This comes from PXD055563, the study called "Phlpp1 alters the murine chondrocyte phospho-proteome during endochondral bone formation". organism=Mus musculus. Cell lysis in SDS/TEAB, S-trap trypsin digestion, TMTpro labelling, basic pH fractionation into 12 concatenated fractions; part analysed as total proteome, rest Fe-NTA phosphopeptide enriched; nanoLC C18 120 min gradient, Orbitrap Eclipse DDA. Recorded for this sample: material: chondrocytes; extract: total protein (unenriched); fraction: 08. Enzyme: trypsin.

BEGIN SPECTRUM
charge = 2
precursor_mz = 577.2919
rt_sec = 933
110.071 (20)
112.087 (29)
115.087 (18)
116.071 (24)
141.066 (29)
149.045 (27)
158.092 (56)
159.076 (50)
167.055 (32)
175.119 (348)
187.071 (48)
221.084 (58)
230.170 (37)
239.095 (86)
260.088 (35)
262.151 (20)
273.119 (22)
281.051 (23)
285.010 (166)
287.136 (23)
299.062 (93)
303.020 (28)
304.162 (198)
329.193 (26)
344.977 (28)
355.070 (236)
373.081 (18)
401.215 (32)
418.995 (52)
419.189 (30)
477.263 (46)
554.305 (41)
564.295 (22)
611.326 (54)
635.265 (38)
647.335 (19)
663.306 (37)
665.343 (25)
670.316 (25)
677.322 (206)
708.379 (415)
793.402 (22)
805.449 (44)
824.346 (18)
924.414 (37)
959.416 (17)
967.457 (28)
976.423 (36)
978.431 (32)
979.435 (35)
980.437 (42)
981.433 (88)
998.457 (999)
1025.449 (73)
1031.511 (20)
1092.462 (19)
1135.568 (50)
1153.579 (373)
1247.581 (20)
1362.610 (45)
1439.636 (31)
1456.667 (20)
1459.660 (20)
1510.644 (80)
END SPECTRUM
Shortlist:
1) (+304.21)-GDSTQADR (99%)
PTMs: a TMTpro tag on the N-terminus
Error: -0.3 ppm
Explained intensity: 24%
Bond coverage: 5 of 7
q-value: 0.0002
From protein: Pantothenate kinase 3 (Pank3, Q8R2W9)
Location: 241-248
Order not fixed by the main ion series: G1-D2, A6-D7
Peak identities: y1 +R = 175.119; y6 = 677.322; b2 +(+304.21)-GD = 477.263; b3 +S = 564.295; b4 +T = 665.343; b5 +Q = 793.402; y1-NH3 = 158.092; y2-NH3 = 273.119; y5-NH3 2+ = 287.136; b4-H2O = 647.335; prec = 1153.579; imm(R-NH3) = 112.087